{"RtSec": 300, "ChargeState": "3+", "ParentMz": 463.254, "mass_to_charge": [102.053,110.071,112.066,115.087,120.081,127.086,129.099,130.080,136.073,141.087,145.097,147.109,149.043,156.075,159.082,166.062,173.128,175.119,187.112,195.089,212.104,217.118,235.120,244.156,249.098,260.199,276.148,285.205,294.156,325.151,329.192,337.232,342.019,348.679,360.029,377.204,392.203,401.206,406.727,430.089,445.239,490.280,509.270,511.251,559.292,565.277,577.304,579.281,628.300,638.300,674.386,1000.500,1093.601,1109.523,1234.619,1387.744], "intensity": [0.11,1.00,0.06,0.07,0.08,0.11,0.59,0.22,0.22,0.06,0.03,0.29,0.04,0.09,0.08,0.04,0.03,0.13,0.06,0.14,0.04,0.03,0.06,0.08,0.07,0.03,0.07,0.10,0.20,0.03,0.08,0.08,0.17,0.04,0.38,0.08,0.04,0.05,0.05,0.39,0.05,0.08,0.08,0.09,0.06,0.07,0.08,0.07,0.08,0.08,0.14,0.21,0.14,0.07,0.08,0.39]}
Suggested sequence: HGVPVSHSAQQIK (confidence 99%)
Mods: none; Molecular formula: C60H98N20O18; Measured neutral mass: 1386.740 Da; Order not shown by the fragments: H1-G2, P4-V5, A9-Q10, I12-K13
Peak identities:
imm H	110.07
b2	195.09
y2	260.20
b3-H2O	276.15
b3	294.16
b7-H2O++	348.68
b8-H2O++	392.20
b8++	401.21
b5	490.28
b6-H2O	559.29
b6	577.30
y6	674.39
b10	1000.50
precursor	1387.74

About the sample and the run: Cleavage enzyme: trypsin.